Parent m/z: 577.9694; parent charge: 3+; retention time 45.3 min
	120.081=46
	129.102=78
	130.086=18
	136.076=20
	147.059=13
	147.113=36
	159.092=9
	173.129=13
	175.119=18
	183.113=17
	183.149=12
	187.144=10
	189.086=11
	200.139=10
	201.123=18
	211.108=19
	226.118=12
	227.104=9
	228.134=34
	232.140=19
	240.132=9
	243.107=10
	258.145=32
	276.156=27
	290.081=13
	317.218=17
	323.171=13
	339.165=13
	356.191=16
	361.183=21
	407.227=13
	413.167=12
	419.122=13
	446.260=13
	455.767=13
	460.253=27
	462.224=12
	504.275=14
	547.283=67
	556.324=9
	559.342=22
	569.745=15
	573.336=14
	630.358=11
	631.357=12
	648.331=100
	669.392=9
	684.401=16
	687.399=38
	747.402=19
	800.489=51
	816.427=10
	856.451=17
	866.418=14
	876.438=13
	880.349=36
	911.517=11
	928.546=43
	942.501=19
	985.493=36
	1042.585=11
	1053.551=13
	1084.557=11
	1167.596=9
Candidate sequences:
* KSPIFGPEEVTSVEGR, 99%
Theoretical neutral mass: 1730.8839 Da; Precursor mass error: +1.4 ppm; Bonds covered: 10 of 15; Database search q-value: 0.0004; From protein: Polymeric immunoglobulin receptor (PIGR, P81265); Position in protein: 19-34; Protein's organism: Bos taurus
Ions assigned:
y6 648.331
y5 547.283
imm F 120.081
b9 985.493
y4 460.253
y3 361.183
y7 747.402
y2 232.140
y1 175.119
b8 856.451
b5 573.336
y8 876.438
int(GPEE) 413.167
b6 630.358
b10 1084.557
b11-H2O 1167.596

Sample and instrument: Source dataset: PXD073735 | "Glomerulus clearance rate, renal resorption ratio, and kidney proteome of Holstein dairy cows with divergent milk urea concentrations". The sample derives from Bos taurus. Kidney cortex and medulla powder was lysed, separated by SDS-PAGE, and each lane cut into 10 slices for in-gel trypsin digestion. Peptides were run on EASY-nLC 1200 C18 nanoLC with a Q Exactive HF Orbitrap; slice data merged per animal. Conditions of this sample: strain: German Holstein; material: kidney cortex and medulla; medium: total mixed ration, 15% crude protein. Peptides were generated by digestion with trypsin. Data were collected on Q Exactive HF.